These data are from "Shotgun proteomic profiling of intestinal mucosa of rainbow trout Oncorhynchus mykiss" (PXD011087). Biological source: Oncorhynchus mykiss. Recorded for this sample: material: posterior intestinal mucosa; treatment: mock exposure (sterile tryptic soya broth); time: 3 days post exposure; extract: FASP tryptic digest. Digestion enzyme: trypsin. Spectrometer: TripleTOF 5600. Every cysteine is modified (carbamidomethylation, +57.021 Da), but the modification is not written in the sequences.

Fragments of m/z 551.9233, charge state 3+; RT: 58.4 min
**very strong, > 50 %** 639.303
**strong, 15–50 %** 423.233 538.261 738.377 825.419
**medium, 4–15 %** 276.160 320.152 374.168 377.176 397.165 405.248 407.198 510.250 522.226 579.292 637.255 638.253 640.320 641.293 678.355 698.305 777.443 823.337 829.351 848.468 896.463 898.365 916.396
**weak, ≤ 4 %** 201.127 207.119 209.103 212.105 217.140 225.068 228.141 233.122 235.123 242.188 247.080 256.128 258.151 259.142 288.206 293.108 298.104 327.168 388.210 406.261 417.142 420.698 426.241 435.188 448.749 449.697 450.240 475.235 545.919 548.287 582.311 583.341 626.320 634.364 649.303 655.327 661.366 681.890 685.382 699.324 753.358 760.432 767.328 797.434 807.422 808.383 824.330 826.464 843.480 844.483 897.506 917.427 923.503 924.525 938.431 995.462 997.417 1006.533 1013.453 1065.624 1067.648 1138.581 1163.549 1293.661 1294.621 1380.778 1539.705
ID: VCHLMGMSVTDFTR
Probability: 99%
PTMs: only the fixed ones
Calculated monoisotopic mass: 1652.7473 Da
Precursor mass error: +0.5 ppm
Matched intensity: 49%
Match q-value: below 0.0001
Neutral mass: 1652.748 Da
Fragment ions: 259.142 is y2-NH3 | 397.165 is b3 | 423.233 is y3 | 449.697 is b8-H2O²⁺ | 510.250 is b4 | 538.261 is y4 | 545.919 is precursor-H2O³⁺ | 639.303 is y5 | 641.293 is b5 | 698.305 is b6 | 738.377 is y6 | 808.383 is y7-NH3 | 825.419 is y7 | 829.351 is b7 | 898.365 is b8-H2O | 916.396 is b8 | 938.431 is y8-H2O | 995.462 is y9-H2O | 1013.453 is y9